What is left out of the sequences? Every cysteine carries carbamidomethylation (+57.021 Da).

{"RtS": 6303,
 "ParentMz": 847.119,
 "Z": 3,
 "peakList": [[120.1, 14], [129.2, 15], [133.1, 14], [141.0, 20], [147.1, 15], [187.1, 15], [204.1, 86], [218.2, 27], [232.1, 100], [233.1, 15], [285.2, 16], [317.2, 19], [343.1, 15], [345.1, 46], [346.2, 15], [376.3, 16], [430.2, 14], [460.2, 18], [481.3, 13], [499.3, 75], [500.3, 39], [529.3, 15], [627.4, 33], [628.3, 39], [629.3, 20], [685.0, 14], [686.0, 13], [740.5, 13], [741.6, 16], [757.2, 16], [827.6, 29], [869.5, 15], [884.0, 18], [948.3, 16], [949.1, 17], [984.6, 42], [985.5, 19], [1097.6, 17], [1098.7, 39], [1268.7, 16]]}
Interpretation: CAIDNAELGNLTGLLDEIKPAIAK
Probability: 99%
Monoisotopic mass: 2538.3363 Da; Cleavages seen: 15 of 23; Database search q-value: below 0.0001; Measured neutral mass: 2538.335 Da
Peak assignments:
129.2	y1-H2O
133.1	a1
147.1	y1
204.1	a2
218.2	y2
232.1	b2
317.2	a3
345.1	b3
460.2	b4
481.3	y5-H2O
499.3	y5
627.4	y6
685.0	y13²⁺
740.5	y7
741.6	y14²⁺
757.2	b7-NH3
869.5	y8
884.0	y17²⁺
948.3	y18²⁺
984.6	y9
985.5	y9 13C
1097.6	y10

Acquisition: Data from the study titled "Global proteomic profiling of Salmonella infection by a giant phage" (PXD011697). The specimen is from Salmonella phage SPN3US. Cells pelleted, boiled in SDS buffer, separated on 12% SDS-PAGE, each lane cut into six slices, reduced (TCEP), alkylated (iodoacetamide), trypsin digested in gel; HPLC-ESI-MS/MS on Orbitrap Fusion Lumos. The digesting enzyme was trypsin. Instrument of acquisition: Orbitrap Fusion Lumos. Fragment masses are of low resolution, good to about 0.5 m/z.